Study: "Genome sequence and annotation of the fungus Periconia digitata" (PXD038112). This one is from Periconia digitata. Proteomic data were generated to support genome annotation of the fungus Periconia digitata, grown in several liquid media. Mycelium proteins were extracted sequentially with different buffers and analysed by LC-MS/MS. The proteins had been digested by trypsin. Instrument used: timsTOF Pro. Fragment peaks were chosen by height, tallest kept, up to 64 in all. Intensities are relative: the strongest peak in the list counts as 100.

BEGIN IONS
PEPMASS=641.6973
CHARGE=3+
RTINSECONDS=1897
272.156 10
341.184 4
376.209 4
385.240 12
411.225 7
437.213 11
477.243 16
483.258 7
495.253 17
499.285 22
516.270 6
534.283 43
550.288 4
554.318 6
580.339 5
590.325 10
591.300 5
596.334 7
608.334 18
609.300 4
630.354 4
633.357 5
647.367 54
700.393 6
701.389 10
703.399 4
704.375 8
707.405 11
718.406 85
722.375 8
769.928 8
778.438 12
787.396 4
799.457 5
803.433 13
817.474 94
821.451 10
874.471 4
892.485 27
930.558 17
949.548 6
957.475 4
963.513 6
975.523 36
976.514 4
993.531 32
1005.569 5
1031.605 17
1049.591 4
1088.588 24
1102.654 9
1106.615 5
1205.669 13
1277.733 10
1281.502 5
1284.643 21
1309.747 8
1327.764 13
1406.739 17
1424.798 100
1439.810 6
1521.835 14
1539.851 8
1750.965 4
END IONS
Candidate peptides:
1. TAVINPPQATIVAIGTTQK, probability 99%
Mods: none | Molecular formula: C85H147N23O27 | Theoretical neutral mass: 1922.0837 Da | From protein: Acetyltransferase component of pyruvate dehydrogenase complex (PDIGIT_LOCUS283, A0A9W4U2Q0) | Residues: 416-434 | Protein's organism: Periconia digitata | Precursor neutral mass: 1922.070 Da | Peptide ends: one end was not made by the enzyme
Peak assignments: {"y5": 534.283, "y6": 647.367, "y7": 718.406, "y8": 817.474, "y9": 930.558, "y10": 1031.605, "y11": 1102.654, "y13": 1327.764, "y14": 1424.798, "y15++": 769.928, "b3": 272.156, "b4": 385.240, "b5": 499.285, "b6": 596.334, "b8": 821.451, "b9": 892.485, "b10": 993.531, "b11": 1106.615, "b12": 1205.669, "y5-H2O": 516.270, "y6-NH3": 630.354, "y7-H2O": 700.393, "y7-NH3": 701.389, "y8-H2O": 799.457, "y13-H2O": 1309.747, "y15-NH3": 1521.835, "b8-H2O": 803.433, "b9-H2O": 874.471, "b10-H2O": 975.523, "b10-NH3": 976.514, "int. NPPQ": 437.213, "int. PPQAT": 495.253, "int. PPQATI": 608.334}